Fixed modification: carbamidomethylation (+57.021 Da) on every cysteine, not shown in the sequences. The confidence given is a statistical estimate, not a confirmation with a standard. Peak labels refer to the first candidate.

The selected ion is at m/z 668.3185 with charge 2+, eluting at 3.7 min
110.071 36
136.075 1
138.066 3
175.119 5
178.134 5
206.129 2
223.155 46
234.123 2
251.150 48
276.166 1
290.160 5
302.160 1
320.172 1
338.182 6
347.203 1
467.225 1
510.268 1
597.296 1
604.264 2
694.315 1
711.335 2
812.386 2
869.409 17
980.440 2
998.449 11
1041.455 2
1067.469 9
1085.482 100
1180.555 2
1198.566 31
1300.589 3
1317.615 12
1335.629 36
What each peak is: [(110.071, "immonium H"), (136.075, "immonium Y"), (175.119, "y1"), (223.155, "a2"), (251.150, "b2"), (276.166, "y2"), (320.172, "b3-H2O"), (338.182, "b3"), (347.203, "y3"), (467.225, "b4"), (510.268, "y4"), (597.296, "y5"), (694.315, "y6-NH3"), (711.335, "y6"), (812.386, "y7"), (869.409, "y8"), (980.440, "y9-H2O"), (998.449, "y9"), (1067.469, "y10-H2O"), (1085.482, "y10"), (1180.555, "y11-H2O"), (1198.566, "y11"), (1335.629, "parent")]
Potential peptides: {"HLSEGTNSYATR": 0.99}
PTMs: none
Elemental formula: C55H86N18O21
Intensity explained: 91%
Backbone bonds with an ion: 11 of 11
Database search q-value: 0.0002
Measured neutral mass: 1334.622 Da
Order taken from the database: none

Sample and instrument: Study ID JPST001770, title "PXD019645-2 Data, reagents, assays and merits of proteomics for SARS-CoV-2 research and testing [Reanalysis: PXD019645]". Proteins were subjected to digestion with trypsin. The instrument used was Orbitrap Fusion Lumos.